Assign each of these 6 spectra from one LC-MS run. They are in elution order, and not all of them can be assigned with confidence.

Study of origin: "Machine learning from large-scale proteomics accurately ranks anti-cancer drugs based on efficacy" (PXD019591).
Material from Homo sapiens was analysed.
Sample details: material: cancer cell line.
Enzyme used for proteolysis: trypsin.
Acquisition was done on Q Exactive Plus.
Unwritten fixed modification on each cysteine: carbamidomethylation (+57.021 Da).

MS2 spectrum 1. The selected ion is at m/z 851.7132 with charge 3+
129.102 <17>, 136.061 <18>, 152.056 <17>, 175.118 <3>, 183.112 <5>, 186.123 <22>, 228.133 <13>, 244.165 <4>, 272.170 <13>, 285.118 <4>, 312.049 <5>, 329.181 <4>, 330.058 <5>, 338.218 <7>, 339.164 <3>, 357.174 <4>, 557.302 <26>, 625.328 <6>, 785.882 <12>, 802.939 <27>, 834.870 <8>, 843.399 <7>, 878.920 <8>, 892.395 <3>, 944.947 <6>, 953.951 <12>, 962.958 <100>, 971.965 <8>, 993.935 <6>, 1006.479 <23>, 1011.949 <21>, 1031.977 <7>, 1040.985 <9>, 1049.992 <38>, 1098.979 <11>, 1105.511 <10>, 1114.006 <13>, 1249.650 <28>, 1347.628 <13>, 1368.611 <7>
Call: AGVESSPAADTTELSPCRS[Phospho]PSTPR
Estimated probability: 0.50
Other candidates: AGVESSPAADTTELS[Phospho]PCRSPSTPR 0.25
Marked peaks for the first candidate: y18-H3PO4 2+ = 962.958 | y20-H3PO4 2+ = 1049.992 | y5 = 557.302 | y19-H3PO4 2+ = 1006.479 | y18 2+ = 1011.949 | b3 = 228.133 | y2 = 272.170 | y14-H3PO4 2+ = 785.882 | y20 2+ = 1098.979 | y16-H3PO4 2+ = 878.920 | y14 2+ = 834.870 | y15-H3PO4 2+ = 843.399 | b4 = 357.174 | a4 = 329.181 | b4-H2O = 339.164 | y1 = 175.118

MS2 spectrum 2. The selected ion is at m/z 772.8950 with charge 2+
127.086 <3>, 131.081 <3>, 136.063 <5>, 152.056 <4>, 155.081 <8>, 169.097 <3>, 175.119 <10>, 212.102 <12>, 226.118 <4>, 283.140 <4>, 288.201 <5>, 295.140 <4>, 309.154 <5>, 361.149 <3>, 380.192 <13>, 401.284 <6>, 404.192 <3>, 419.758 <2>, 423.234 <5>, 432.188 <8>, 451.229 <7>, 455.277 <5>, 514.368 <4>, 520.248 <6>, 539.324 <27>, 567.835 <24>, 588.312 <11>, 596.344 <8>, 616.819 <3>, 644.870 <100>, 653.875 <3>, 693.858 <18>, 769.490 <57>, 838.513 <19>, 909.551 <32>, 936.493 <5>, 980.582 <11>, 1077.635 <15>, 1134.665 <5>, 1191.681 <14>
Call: SAPGGPAAS[Phospho]PSALLLR
Estimated probability: 0.99
Marked peaks: y14-H3PO4 2+ = 644.870 | y7 = 769.490 | y9-H3PO4 = 909.551 | y11-H3PO4 2+ = 539.324 | y12-H3PO4 2+ = 567.835 | y8-H3PO4 = 838.513 | y14 2+ = 693.858 | y11-H3PO4 = 1077.635 | y13-H3PO4 = 1191.681 | PGGPA internal = 380.192 | PGG internal = 212.102 | y10-H3PO4 = 980.582 | y11 2+ = 588.312 | y1 = 175.119 | y13-H3PO4 2+ = 596.344 | PG internal = 155.081 | PGGPAA internal = 451.229 | b7-H2O = 520.248 | y3 = 401.284 | y12-H3PO4 = 1134.665 | PGGP internal = 309.154 | y2 = 288.201 | y8 = 936.493 | y9-H3PO4 2+ = 455.277 | APG internal = 226.118 | b4-H2O = 295.140 | y4 = 514.368 | APGG internal = 283.140 | AP internal = 169.097 | y12 2+ = 616.819 | PG-CO internal = 127.086 | a2 = 131.081 | y8-H3PO4 2+ = 419.758

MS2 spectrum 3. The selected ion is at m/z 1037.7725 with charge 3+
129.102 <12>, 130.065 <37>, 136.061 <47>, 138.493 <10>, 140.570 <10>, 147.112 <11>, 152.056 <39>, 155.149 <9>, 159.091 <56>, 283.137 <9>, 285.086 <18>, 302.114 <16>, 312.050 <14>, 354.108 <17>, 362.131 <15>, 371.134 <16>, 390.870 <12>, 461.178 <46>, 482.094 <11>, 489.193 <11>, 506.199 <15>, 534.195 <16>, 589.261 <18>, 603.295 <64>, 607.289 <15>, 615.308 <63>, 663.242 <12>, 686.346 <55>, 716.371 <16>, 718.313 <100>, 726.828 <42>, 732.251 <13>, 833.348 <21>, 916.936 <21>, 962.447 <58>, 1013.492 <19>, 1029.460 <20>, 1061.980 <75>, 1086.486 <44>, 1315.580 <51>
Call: WDS[Phospho]YENLSADGEVLHTQGPVDGSLY[Phospho]AK
Estimated probability: 0.70
Other candidates: WDSYENLS[Phospho]ADGEVLHTQGPVDGSLY[Phospho]AK 0.15
Marked peaks for the first candidate: y6 = 718.313 | imm. W = 159.091 | y12 = 1315.580 | y3 = 461.178 | y10 = 1086.486 | y13 2+ = 726.828 | y7 = 833.348 | y17-H2O 2+ = 916.936 | y9 = 1029.460 | b3-H3PO4 = 371.134 | b4-H3PO4 = 534.195 | b2 = 302.114 | b5-H3PO4 = 663.242 | y1-H2O = 129.102 | y1 = 147.112 | QGP internal = 283.137

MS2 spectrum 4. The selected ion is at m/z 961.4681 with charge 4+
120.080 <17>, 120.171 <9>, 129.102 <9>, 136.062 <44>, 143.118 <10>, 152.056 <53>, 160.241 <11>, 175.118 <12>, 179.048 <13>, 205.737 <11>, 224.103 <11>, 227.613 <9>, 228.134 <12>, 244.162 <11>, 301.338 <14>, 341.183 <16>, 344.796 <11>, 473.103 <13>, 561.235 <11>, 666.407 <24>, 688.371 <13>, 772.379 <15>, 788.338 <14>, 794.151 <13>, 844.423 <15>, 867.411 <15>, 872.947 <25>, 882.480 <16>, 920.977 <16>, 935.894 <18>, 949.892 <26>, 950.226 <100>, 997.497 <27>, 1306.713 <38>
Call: GIQNIDPESDPYVTPGSVLGGTATS[Phospho]PIVDTDHQLLR
Estimated probability: 0.50
Marked peaks: y11 = 1306.713 | y8 = 997.497 | y5 = 666.407 | y7 = 882.480 | PGSV internal = 341.183 | b8 = 867.411 | y12-H3PO4 2+ = 688.371 | y1 = 175.118 | LGG internal = 228.134 | a2 = 143.118

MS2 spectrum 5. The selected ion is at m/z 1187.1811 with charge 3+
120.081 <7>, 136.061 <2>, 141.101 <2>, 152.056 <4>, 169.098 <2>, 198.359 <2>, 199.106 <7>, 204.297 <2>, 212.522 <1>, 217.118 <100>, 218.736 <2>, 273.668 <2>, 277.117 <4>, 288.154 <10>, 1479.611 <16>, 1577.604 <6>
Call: HSQEQGSGGQAS[Phospho]AASNPPSFFTTPTSDGAFELAPT
Estimated probability: 0.15
Other candidates: HSQEQGS[Phospho]GGQASAASNPPSFFTTPTSDGAFELAPT 0.15; HSQEQGSGGQASAAS[Phospho]NPPSFFTTPTSDGAFELAPT 0.15; HS[Phospho]QEQGSGGQASAASNPPSFFTTPTSDGAFELAPT 0.15
Marked peaks for the first candidate: y2 = 217.118 | b16-H3PO4 = 1479.611 | y3 = 288.154 | imm. F = 120.081 | y2-H2O = 199.106 | b16 = 1577.604 | FE internal = 277.117 | AP-CO internal = 141.101 | AP internal = 169.098

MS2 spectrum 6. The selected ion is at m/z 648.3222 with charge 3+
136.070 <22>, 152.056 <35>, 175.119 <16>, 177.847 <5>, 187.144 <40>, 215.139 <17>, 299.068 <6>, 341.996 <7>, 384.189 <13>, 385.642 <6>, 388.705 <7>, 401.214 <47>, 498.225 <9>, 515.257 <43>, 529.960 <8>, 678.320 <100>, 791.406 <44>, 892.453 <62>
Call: ITISS[Phospho]LQDLTLYNPER
Estimated probability: 0.45
Other candidates: ITIS[Phospho]SLQDLTLYNPER 0.45
Marked peaks for the first candidate: y5 = 678.320 | y7 = 892.453 | y3 = 401.214 | y6 = 791.406 | y4 = 515.257 | a2 = 187.144 | b2 = 215.139 | y1 = 175.119 | y3-NH3 = 384.189 | y4-NH3 = 498.225